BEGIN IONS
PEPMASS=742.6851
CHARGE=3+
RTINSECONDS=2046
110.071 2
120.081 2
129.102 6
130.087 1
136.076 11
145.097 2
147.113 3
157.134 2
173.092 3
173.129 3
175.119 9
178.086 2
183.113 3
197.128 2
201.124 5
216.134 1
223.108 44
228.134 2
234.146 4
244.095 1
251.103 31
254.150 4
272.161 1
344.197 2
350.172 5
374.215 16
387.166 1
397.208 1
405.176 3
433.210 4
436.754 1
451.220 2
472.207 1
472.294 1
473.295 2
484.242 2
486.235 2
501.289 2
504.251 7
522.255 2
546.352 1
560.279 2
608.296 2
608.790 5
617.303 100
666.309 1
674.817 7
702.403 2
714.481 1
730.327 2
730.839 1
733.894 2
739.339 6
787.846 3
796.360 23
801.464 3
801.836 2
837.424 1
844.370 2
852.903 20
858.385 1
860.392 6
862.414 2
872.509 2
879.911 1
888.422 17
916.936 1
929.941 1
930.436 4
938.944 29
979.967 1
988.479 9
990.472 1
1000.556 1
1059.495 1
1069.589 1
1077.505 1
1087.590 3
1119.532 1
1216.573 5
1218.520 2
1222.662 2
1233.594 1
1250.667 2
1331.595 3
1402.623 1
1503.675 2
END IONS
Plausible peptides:
  SYVTALNEDPEQYRADAQR (prob. 99%)
Modified residues: none | Error: -0.6 ppm | Explained intensity: 83% | Cleavages seen: 12 of 18 | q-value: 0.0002
Matched peaks: 136.076 immonium Y, 145.097 int(TA-CO), 173.092 int(TA), 173.129 int(VT-CO), 175.119 y1, 183.113 int(VT-H2O), 201.124 int(VT), 223.108 a2, 228.134 int(LN), 244.095 int(NE), 251.103 b2, 254.150 int(VTA-H2O), 272.161 int(VTA), 350.172 b3, 374.215 y3, 433.210 b4-H2O, 451.220 b4, 472.207 int(LNED), 504.251 y8++, 522.255 b5, 560.279 y5, 608.296 y10-H2O++, 608.790 y10-NH3++, 617.303 y10++, 666.309 y11-NH3++, 674.817 y11++, 730.327 y12-H2O++, 739.339 y12++, 787.846 y13-NH3++, 796.360 y13++, 852.903 y14++, 862.414 y7-NH3, 879.911 y15-NH3++, 888.422 y15++, 929.941 y16-H2O++, 930.436 y16-NH3++, 938.944 y16++, 979.967 y17-NH3++, 988.479 y17++, 990.472 y8-NH3, 1216.573 y10-NH3, 1233.594 y10, 1331.595 y11-NH3
Another precursor seems to contribute: RGLEVFVAQSYSK (2+), giving 147.113 y1, 234.146 y2, 397.208 y3, 484.242 y4, 801.464 b7, 1000.556 b9, 1087.590 b10

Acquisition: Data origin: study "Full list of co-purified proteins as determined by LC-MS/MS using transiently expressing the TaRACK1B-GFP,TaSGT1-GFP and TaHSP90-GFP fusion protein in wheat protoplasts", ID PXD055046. The origin of the sample is Triticum aestivum. The proteins underwent trypsin digestion. Fragment ions were generated by HCD.